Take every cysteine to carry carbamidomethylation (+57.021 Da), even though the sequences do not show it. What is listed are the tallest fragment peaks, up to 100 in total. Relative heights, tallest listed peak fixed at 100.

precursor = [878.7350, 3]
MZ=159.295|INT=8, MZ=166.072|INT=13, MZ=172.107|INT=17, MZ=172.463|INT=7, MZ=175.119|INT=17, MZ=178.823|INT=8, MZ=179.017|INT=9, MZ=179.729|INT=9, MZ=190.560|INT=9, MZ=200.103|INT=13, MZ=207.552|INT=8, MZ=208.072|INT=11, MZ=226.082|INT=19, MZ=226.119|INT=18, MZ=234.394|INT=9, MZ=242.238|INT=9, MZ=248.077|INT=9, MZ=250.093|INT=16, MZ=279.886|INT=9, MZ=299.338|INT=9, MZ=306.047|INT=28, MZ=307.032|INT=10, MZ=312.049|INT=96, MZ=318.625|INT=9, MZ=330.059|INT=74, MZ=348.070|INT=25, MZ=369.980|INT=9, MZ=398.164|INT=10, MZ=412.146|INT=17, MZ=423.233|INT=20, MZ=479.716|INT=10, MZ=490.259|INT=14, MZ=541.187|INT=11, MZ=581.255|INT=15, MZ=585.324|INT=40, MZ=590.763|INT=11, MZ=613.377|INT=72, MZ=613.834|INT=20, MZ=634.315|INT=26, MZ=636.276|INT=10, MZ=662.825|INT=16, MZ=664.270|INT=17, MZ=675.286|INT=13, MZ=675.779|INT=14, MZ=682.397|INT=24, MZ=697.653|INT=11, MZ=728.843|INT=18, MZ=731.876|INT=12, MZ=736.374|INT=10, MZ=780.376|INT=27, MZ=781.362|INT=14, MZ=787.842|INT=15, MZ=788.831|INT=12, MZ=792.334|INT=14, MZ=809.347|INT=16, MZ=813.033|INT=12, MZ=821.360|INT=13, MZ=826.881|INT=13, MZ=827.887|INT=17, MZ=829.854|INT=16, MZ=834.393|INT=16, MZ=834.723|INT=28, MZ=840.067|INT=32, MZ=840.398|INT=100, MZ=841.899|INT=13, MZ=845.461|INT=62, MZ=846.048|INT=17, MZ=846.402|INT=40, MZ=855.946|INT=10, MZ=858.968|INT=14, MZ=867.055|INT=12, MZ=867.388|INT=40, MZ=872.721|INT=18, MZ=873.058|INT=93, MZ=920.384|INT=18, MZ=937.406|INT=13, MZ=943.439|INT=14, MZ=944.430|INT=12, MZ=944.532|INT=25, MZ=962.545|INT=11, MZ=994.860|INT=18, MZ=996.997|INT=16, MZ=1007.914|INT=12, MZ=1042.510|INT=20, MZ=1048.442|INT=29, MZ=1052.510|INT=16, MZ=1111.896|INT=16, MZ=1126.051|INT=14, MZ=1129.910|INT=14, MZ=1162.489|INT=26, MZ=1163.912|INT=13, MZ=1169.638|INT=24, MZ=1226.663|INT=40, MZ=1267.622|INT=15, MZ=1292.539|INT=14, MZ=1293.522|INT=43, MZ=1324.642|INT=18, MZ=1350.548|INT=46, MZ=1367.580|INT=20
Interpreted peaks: y(14)-H2O^2+ at 840.398, precursor-NH3^3+ at 873.058, y(5) at 613.377, y(7)-H3PO4 at 845.461, b(12)-NH3 at 1350.548, b(11)-NH3 at 1293.522, y(11)-H3PO4 at 1226.663, y(10)-H3PO4^2+ at 585.324, b(9)-NH3 at 1048.442, y(6) at 780.376, b(10)-NH3 at 1162.489, y(10)^2+ at 634.315, y(8)-H3PO4 at 944.532, y(10)-H3PO4 at 1169.638, y(6)-H3PO4 at 682.397, b(12) at 1367.580, y(11)-H3PO4^2+ at 613.834, y(7)-H3PO4^2+ at 423.233, y(8) at 1042.510, precursor-H2O^3+ at 872.721, y(11) at 1324.642, int PQ at 226.119, b(8)-NH3 at 920.384, b(6)-NH3 at 664.270, a(2) at 172.107, y(1) at 175.119, b(7) at 809.347, y(11)^2+ at 662.825, y(17)-H3PO4^2+ at 996.997, y(10) at 1267.622, b(14)-H2O^2+ at 787.842, b(10)-H2O^2+ at 581.255, y(7) at 943.439, b(7)-NH3 at 792.334, b(12)-NH3^2+ at 675.779, a(7) at 781.362, b(11)-H2O at 1292.539, b(12)-H2O^2+ at 675.286, b(8) at 937.406, b(2) at 200.103, y(7) M+1 at 944.430, b(4)-H2O at 398.164, y(13)-H3PO4^2+ at 736.374
Peptide call: QASEQHQQQNMGPQVYS[Phospho]PKVNR (confidence 99%)
Modifications: phosphorylation on S17
Elemental formula: C106H169N36O39PS
Calculated monoisotopic mass: 2633.1806 Da
Mass error: +1.0 ppm
Observed mass: 2633.183 Da
Order taken from the database: Q1-A2, S3-Q7, Q9-M11, P13-Q14, P18-N21

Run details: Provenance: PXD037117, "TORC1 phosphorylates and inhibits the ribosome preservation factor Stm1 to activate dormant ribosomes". Species listed for the study: Saccharomyces cerevisiae and Homo sapiens. Sample details: extract: phosphopeptides (Fe(III)-IMAC enrichment). The peptides were measured on Orbitrap Fusion Lumos.